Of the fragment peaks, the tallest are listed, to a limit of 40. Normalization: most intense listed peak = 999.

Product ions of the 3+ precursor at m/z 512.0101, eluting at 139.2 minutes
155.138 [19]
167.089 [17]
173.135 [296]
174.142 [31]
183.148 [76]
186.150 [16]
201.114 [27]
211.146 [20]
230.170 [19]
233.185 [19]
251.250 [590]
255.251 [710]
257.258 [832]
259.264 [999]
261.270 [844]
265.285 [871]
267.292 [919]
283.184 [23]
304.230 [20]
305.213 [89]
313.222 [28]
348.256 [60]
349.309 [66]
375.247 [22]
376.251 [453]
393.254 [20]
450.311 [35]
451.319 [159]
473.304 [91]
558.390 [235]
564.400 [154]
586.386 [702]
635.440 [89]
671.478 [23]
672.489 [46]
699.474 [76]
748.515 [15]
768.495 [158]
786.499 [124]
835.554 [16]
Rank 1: [TMTpro]-APLISIALK[TMTpro] (99%)
Modified residues: a TMTpro tag on the N-terminus and a TMTpro tag on K9 | Intensity explained: 27% | Cleavages seen: 8 of 8 | Neutral mass: 1533.008 Da
Fragment matches:
* 451.32 = y1
* 564.40 = y2
* 635.44 = y3
* 748.52 = y4
* 835.55 = y5
* 376.25 = b1
* 473.30 = b2
* 586.39 = b3
* 699.47 = b4
* 786.50 = b5
* 768.50 = b5-H2O
* 348.26 = a1
* 558.39 = a3
* 671.48 = a4
* 305.21 = whole tag

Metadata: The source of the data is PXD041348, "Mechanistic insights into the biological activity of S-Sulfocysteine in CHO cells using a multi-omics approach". The sample derives from Cricetulus griseus. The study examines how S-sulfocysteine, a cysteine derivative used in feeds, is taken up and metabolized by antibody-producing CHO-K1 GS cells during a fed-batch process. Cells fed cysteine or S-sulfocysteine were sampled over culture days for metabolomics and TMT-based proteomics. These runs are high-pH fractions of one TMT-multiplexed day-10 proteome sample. Sample details: run type: fraction series; strain: CHO-K1 GS; material: cells; extract: tryptic peptides, high pH reversed-phase fraction; fraction: fraction 4. The protein sample was treated with trypsin for digestion. The instrument in this experiment was timsTOF Pro.